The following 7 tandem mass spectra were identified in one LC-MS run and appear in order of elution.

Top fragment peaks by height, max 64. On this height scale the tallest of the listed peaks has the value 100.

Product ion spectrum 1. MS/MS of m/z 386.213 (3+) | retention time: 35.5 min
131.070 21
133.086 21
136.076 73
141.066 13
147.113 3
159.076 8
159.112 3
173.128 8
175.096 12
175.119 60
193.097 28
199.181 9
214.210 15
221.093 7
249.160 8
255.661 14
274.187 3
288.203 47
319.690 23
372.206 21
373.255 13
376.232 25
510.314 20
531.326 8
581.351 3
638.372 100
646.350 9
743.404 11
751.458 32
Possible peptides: {"GGAGYIGAHVVR": 0.99}
Peak annotations: y1 at 175.119, y2 at 274.187, y3 at 373.255, y4 at 510.314, y4++ at 255.661, y5 at 581.351, y6 at 638.372, y6++ at 319.690, y7 at 751.458, y7++ at 376.232, internal-GY-CO at 193.097, internal-GY at 221.093, imm. Y at 136.076

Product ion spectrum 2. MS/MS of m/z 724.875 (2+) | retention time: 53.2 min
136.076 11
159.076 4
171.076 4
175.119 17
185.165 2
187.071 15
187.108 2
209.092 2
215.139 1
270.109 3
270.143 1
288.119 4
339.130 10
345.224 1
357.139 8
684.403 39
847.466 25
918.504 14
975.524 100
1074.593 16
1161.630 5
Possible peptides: {"GETSVGAYPIEAVR": 0.99}
Peak annotations: y1 at 175.119, y3 at 345.224, y6 at 684.403, y7 at 847.466, y8 at 918.504, y9 at 975.524, y10 at 1074.593, y11 at 1161.630, b2 at 187.071, b3 at 288.119, b3-H2O at 270.109, b4-H2O at 357.139, a2 at 159.076, internal-SV at 187.108, imm. Y at 136.076

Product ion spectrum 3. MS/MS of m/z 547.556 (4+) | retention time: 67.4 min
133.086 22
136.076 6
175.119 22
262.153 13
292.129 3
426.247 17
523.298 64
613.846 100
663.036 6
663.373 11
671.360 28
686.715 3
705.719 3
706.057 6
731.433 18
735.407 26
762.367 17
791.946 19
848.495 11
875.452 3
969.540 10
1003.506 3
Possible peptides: {"AGASGFLLKDTRPAELAEAIR isolated at M+1": 0.99}
Peak annotations: y1 at 175.119, y9 at 969.540, y11++ at 613.846, y12++ at 671.360, y13++ at 735.407, y14++ at 791.946, y15++ at 848.495, y18+++ at 663.036, y19+++ at 686.715, y20+++ at 705.719, internal-SGF at 292.129, internal-TRPA at 426.247, y18+++ isotope at 663.373, y20+++ isotope at 706.057

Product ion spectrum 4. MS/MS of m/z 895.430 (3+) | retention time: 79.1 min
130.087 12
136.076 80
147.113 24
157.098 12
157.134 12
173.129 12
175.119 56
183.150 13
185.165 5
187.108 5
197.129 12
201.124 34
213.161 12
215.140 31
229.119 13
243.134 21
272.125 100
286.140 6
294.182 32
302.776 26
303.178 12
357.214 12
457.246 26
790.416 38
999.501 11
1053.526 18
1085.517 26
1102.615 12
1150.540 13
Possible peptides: {"VGDLEGDEVLYRDM[Oxidation]VADYGIYFK isolated at M+1": 0.90}
Peak annotations: y1 at 147.113, y2 at 294.182, y3 at 457.246, y6 at 790.416, y18++ at 1085.517, b2 at 157.098, b3 at 272.125, y1-NH3 at 130.087, internal-VL-CO at 185.165, internal-DL-CO at 201.124, internal-VL at 213.161, internal-LE-CO at 215.140, internal-DL at 229.119, internal-LE at 243.134, internal-GDL at 286.140, imm. Y at 136.076

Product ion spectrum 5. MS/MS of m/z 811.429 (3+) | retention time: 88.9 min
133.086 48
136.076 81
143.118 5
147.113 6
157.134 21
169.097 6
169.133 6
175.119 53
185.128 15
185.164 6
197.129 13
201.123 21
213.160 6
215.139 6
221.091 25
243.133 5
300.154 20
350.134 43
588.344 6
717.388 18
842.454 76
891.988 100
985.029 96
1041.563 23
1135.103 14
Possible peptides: {"YGELWVGVRPSIEEVEAATGIR isolated at M+1": 0.90}
Peak annotations: y1 at 175.119, y6 at 588.344, y7 at 717.388, y16++ at 842.454, y17++ at 891.988, y18++ at 985.029, y19++ at 1041.563, b2 at 221.091, b3 at 350.134, internal-SI at 201.123, internal-EL-CO at 215.139, internal-EL at 243.133, internal-GEL at 300.154, imm. Y at 136.076

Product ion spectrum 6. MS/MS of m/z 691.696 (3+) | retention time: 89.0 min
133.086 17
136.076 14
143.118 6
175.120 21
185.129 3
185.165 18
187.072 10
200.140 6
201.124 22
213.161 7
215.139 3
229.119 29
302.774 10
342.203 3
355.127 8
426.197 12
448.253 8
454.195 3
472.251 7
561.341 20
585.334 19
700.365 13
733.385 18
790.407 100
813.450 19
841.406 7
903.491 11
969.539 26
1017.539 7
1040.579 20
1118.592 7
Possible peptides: {"EGEGVAAQVLTNLGGDLSSVR isolated at M+1": 0.99}
Peak annotations: y1 at 175.120, y4 at 448.253, y5 at 561.341, y7 at 733.385, y8 at 790.407, y9 at 903.491, y10 at 1017.539, y11 at 1118.592, b2 at 187.072, b9 at 841.406, b4-H2O at 355.127, b5-H2O at 454.195, internal-VL-CO at 185.165, internal-LS at 201.124, internal-VL at 213.161, internal-LT at 215.139, internal-DL at 229.119

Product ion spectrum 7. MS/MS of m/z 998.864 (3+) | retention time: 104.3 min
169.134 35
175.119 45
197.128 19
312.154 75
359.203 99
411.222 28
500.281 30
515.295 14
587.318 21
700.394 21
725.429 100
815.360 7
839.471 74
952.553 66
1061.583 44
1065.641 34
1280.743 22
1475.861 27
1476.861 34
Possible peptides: {"INPVEDM[Oxidation]PFLADGTPVDVILNPLGVPSR isolated at M+3": 0.90}
Peak annotations: y1 at 175.119, y3 at 359.203, y5 at 515.295, y7 at 725.429, y8 at 839.471, y9 at 952.553, y10 at 1065.641, y14 at 1475.861, b7 at 815.360, internal-PV-CO at 169.134, internal-PV at 197.128, internal-PVD at 312.154, internal-PVDV at 411.222, y14 isotope at 1476.861

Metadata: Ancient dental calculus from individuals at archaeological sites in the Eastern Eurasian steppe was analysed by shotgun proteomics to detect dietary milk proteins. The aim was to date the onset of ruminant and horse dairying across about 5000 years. Dental calculus demineralized, proteins extracted with a modified SP3 protocol, digested and analysed by LC-MS/MS on a Thermo Q Exactive. The sample: organism: Homo sapiens (ancient); material: dental calculus; extract: demineralized, SP3 protein extraction. Digestion of the proteins employed trypsin. Run on Q Exactive.